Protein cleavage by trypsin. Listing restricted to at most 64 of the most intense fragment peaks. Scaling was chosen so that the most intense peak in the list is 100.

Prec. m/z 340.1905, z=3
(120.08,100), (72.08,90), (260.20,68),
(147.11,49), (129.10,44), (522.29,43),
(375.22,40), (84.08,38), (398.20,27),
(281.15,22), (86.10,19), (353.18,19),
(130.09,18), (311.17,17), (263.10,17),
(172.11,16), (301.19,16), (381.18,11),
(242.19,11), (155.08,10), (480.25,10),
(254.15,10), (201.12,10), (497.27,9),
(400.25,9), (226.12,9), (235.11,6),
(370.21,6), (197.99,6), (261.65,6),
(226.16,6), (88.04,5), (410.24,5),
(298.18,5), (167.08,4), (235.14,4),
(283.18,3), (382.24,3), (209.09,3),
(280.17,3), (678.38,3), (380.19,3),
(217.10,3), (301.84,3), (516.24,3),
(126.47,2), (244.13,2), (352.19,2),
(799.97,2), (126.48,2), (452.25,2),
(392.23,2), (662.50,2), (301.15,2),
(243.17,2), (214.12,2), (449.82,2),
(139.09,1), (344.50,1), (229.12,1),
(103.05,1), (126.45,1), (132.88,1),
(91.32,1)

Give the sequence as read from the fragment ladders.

With a charge of 3+, the precursor at m/z 340.1905 amounts to 1017.550 Da as a neutral molecule.

y ions read from the C-terminal end; the starting point is water plus a proton (19.018):
y1 147.11: +128.09 = K
y2 260.20: +113.09 = L/I
y3 375.22: +115.02 = D
y4 522.29: +147.07 = F
y? 678.38: +156.09 = a gap that fits R, or G + V (order open)
Interval from the last y ion to the full peptide (MH+): 340.18 = an unresolved gap

The b series goes from the N-terminus, and its starting value is a proton (1.007):
b2 244.13: +243.12 = a gap that fits D + K, or R + S (order open)
b4 398.20: +154.07 = a gap that fits G + P (order open)
b5 497.27: +99.07 = V

b 244.13 plus y 678.38 differs from the neutral mass plus two protons by 97.05 = P
b 398.20 plus y 678.38 differs from the neutral mass plus two protons by 57.02 = G

That gives [243.12]PGVFDLK; these steps do not settle the rest. Read L as L or I.

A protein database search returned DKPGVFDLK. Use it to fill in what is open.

- DK: calculated 243.122, observed 243.12
The peptide's calculated mass is 1017.549 Da.

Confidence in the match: 99%
Fragment annotation:
  120.08 immonium F
  72.08 immonium V
  260.20 y2
  147.11 y1
  129.10 y1-H2O
  522.29 y4
  375.22 y3
  84.08 immonium K-NH3
  398.20 b4
  86.10 immonium L/I
  130.09 y1-NH3
  263.10 int(FD)
  381.18 b4-NH3
  242.19 y2-H2O
  155.08 int(PG)
  480.25 b5-NH3
  254.15 int(PGV)
  201.12 int(DL-CO)
  497.27 b5
  226.12 b2-H2O
  235.11 int(FD-CO)
  370.21 a4
  261.65 y4(2+)
  226.16 int(KP)
  88.04 a1
  283.18 int(KPG)
  382.24 int(KPGV)
  678.38 y6
  244.13 b2
  243.17 y2-NH3
  229.12 int(DL)